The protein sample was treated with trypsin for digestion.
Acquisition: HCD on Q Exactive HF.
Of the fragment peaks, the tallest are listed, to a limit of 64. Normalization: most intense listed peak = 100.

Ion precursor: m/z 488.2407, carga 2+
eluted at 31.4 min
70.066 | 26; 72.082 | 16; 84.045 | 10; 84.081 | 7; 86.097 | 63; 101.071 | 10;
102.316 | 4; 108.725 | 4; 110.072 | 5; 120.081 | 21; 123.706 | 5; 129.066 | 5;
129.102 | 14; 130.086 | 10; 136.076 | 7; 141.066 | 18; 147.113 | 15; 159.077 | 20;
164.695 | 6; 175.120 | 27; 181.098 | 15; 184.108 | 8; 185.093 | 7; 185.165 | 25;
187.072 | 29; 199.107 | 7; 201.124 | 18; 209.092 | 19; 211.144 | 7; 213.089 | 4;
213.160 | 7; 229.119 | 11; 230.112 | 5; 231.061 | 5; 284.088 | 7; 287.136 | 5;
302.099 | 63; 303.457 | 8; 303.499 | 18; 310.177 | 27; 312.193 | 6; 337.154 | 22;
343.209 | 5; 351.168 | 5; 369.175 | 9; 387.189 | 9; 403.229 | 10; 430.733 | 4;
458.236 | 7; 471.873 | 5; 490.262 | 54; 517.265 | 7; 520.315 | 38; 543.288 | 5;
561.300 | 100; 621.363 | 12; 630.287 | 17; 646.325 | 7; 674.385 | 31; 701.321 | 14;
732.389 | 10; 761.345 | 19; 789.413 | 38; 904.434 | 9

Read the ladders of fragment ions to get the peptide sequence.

Precursor (2+) at m/z 488.2407: neutral mass 974.467 Da.

y series (read from the C-terminus; start 19.018, water plus a proton):
y1 175.120: +156.102 = R
y3 403.229: +228.109 = possibly D + L/I, or E + V, or M + P
y4 490.262: +87.033 = S
y5 561.300: +71.038 = A
y6 674.385: +113.085 = L/I
y7 789.413: +115.028 = D
y8 904.434: +115.021 = D
Last y ion to MH+: 71.04 = A

b series from the N-terminal end, starting value H+ (1.007):
b ion 187.072: +186.065 = possibly W, or A + D, or E + G
b ion 302.099: +115.027 = D

Partial sequence: ADDLAS<gap 228.109>R. Mass does not tell L from I, so L stands for either.

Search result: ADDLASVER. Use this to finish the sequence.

VE weighs 228.111, for the gap of 228.109.
The peptide's calculated mass is 974.467 Da.

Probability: 0.99
Peak identities: 561.300 y5, 86.097 immonium L/I, 302.099 b3, 490.262 y4, 789.413 y7, 674.385 y6, 187.072 b2, 175.120 y1, 159.077 a2, 201.124 int DL-28, 72.082 immonium V, 229.119 int DL, 403.229 y3, 84.045 immonium E-18, 387.189 int DLAS, 904.434 y8, 284.088 b3-18, 231.061 int DD, 543.288 y5-18, 287.136 y2-17